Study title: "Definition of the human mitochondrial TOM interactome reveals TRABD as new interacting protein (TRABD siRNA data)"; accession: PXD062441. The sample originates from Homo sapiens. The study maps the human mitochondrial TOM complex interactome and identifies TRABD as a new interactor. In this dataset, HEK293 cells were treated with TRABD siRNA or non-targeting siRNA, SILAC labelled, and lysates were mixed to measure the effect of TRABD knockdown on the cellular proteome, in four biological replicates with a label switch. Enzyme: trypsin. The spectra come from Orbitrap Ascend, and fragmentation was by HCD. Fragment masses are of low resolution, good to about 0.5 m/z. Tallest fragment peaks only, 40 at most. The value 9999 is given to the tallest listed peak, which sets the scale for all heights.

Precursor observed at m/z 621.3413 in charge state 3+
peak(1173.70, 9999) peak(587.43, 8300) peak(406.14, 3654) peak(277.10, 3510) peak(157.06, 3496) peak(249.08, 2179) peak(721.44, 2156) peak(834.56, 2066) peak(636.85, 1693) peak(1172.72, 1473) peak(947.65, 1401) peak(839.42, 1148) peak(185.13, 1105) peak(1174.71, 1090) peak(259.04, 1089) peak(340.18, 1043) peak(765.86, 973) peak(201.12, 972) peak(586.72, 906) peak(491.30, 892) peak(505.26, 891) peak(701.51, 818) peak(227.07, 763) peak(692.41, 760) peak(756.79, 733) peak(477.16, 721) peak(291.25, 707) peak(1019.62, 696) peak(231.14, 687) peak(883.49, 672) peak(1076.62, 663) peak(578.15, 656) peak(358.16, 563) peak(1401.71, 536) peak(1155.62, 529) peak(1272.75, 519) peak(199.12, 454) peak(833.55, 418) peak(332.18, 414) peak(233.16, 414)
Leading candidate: ALFEEVPELLTEAEK(+8)K(+8)
P(correct): 99%
PTMs: a heavy SILAC label on K15 and a heavy SILAC label on K16 | Chemical formula: C72[13C]12H136N14[15N]4O28 | Bond coverage: 11 of 15 | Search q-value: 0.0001 | Neutral mass: 1861.002 Da
Ion assignments:
peak(1173.70, 9999) [y10] peak(587.43, 8300) [y10++] peak(406.14, 3654) [unassigned] peak(277.10, 3510) [unassigned] peak(157.06, 3496) [a2] peak(249.08, 2179) [unassigned] peak(721.44, 2156) [y6] peak(834.56, 2066) [y7] peak(636.85, 1693) [y11++] peak(1172.72, 1473) [unassigned] peak(947.65, 1401) [y8] peak(839.42, 1148) [y14++] peak(185.13, 1105) [b2] peak(1174.71, 1090) [y10 M+1] peak(259.04, 1089) [unassigned] peak(340.18, 1043) [unassigned] peak(765.86, 973) [y13++] peak(201.12, 972) [unassigned] peak(586.72, 906) [unassigned] peak(491.30, 892) [y4] peak(505.26, 891) [unassigned] peak(701.51, 818) [y12++] peak(227.07, 763) [unassigned] peak(692.41, 760) [y12-H2O++] peak(756.79, 733) [unassigned] peak(477.16, 721) [unassigned] peak(291.25, 707) [y2] peak(1019.62, 696) [unassigned] peak(231.14, 687) [b4++] peak(883.49, 672) [unassigned] peak(1076.62, 663) [y9] peak(578.15, 656) [unassigned] peak(358.16, 563) [unassigned] peak(1401.71, 536) [y12] peak(1155.62, 529) [y10-H2O] peak(1272.75, 519) [y11] peak(199.12, 454) [unassigned] peak(833.55, 418) [unassigned] peak(332.18, 414) [b3] peak(233.16, 414) [unassigned]